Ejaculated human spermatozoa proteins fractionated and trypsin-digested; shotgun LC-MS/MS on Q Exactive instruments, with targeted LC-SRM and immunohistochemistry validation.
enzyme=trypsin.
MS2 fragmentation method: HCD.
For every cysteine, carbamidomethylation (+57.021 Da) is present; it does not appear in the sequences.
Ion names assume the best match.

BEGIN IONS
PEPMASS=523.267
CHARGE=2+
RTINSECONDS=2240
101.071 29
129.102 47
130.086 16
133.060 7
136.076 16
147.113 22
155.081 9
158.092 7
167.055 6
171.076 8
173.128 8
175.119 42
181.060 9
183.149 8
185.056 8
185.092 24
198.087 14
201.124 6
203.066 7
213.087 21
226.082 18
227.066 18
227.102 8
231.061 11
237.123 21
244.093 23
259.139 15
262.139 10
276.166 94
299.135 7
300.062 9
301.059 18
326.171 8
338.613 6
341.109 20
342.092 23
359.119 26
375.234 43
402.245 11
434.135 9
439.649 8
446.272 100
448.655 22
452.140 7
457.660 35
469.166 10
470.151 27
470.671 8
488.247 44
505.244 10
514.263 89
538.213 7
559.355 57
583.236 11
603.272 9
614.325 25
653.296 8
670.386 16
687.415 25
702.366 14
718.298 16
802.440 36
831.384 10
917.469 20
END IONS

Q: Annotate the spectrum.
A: {"175.119": "y1 +R", "276.166": "y2 +T", "375.234": "y3 +V", "446.272": "y4 +A", "559.355": "y5 +L", "687.415": "y6 +Q", "802.440": "y7 +D", "917.469": "y8 +D", "244.093": "b2 +QD", "359.119": "b3 +D", "158.092": "y1-NH3", "259.139": "y2-NH3", "670.386": "y6-NH3", "226.082": "b2-H2O", "227.066": "b2-NH3", "341.109": "b3-H2O", "342.092": "b3-NH3", "469.166": "b4-H2O", "470.151": "b4-NH3", "583.236": "b5-NH3", "101.071": "a1", "514.263": "p-H2O²⁺", "173.128": "int. VT-CO", "201.124": "int. VT", "203.066": "int. DD-CO", "231.061": "int. DD"}

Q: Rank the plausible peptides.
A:
1. QDDQLAVTR: 99%

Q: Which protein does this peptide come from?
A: Ciliogenesis-associated TTC17-interacting protein (CATIP, Q7Z7H3), residues 140 to 148.

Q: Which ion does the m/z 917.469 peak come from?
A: Assignment for m/z 917.469: y8, i.e. the last 8 residues (DDQLAVTR), charge 1+.

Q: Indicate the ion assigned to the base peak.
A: At m/z 446.272 the ion is y4, which denotes the last 4 residues (AVTR), charge 1+.

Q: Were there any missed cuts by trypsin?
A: None present.